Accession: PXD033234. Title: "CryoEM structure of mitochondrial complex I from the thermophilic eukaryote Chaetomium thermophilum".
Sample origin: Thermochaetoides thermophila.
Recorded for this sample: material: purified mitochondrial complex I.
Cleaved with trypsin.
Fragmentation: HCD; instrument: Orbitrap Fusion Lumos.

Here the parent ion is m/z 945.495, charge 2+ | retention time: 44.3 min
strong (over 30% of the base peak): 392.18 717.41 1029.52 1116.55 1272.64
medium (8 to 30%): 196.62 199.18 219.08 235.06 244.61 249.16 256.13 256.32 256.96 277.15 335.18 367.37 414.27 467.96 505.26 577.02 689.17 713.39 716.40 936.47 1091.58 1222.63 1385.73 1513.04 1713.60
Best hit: LYDILGVSPNATEQELK
Match probability: 0.90
Modified residues: none
Molecular formula: C84H136N20O29
Theoretical neutral mass: 1888.9782 Da
Intensity explained: 40%
Cleavages seen: 6 of 16
Annotation:
- 1029.52: y9
- 1116.55: y10
- 1272.64: y12
- 1385.73: y13
- 277.15: b2
- 392.18: b3
- 505.26: b4
- 249.16: a2